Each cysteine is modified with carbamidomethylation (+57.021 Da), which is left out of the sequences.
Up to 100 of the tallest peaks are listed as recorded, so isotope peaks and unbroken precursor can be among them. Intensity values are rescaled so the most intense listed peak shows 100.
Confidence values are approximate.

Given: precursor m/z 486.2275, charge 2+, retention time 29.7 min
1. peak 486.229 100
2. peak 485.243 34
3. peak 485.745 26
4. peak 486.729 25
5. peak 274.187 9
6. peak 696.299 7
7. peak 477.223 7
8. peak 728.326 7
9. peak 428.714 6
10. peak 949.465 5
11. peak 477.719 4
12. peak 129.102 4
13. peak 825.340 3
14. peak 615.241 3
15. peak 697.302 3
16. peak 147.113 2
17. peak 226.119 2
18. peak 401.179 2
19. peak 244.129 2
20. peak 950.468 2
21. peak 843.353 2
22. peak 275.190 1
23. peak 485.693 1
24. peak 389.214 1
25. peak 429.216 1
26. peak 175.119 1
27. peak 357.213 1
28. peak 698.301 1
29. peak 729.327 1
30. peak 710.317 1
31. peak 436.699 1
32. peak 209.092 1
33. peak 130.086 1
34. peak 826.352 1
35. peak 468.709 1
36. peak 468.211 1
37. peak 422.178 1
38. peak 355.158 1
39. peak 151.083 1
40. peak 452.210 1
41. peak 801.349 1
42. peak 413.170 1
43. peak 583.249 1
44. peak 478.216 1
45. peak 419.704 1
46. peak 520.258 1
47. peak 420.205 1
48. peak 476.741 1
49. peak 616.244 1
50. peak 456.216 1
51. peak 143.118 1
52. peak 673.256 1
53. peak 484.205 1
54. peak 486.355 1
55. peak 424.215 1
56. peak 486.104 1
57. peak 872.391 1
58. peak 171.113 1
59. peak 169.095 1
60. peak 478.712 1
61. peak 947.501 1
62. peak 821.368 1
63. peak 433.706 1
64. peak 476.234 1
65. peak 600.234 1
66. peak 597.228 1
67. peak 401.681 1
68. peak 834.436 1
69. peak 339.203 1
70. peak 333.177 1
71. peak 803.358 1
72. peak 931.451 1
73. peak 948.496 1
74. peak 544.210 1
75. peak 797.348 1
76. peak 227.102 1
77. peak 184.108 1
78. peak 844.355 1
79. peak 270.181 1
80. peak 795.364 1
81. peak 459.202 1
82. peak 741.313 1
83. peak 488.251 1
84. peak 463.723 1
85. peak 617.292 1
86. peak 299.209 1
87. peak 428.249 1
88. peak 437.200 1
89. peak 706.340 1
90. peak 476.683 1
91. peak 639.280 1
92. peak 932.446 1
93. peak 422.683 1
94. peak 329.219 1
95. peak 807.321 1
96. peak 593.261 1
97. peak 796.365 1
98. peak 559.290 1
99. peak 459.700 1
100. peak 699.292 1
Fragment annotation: 147.113 y1, 333.177 y3, 484.205 y4, 615.241 y5, 728.326 y6, 428.714 y7²⁺, 244.129 b2, 357.213 b3, 488.251 b4, 639.280 b5, 710.317 b6, 825.340 b7, 413.170 b7²⁺, 129.102 y1-H2O, 130.086 y1-NH3, 597.228 y5-H2O, 419.704 y7-H2O²⁺, 226.119 b2-H2O, 227.102 b2-NH3, 339.203 b3-H2O, 329.219 a3, 797.348 a7, 477.223 precursor-H2O²⁺, 486.229 precursor²⁺, 420.205 y7-H2O²⁺+i, 429.216 y7²⁺+i, 486.729 precursor²⁺+i, 616.244 y5+i, 729.327 y6+i
Interpretation: DKIMEADK plus a sodium ion in place of a proton (+21.982 Da), site not determined - strong
Protein's organism: Schizosaccharomyces pombe

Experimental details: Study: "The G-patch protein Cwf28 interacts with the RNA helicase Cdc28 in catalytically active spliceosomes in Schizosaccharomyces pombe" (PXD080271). Species: Schizosaccharomyces pombe. The study asks which proteins associate with the essential fission yeast G-patch protein Cwf28, to place it within the spliceosome. Native Cwf28-containing complexes were isolated by tandem affinity purification from a TAP-tagged strain and identified by LC-MS/MS. Two biological replicates were each measured in technical duplicate, with no control pulldown. Conditions of this sample: strain: h- cwf28-TAP::KanMX4; genotype: Cwf28 C-terminally TAP-tagged; material: tandem affinity purification eluate from cells; treatment: bait: Cwf28-TAP; medium: YE + 5S, 32 °C; extract: tandem affinity purification, tryptic digest. The peptides result from digestion with trypsin. Fragmentation by HCD; spectra measured on LTQ Orbitrap Elite.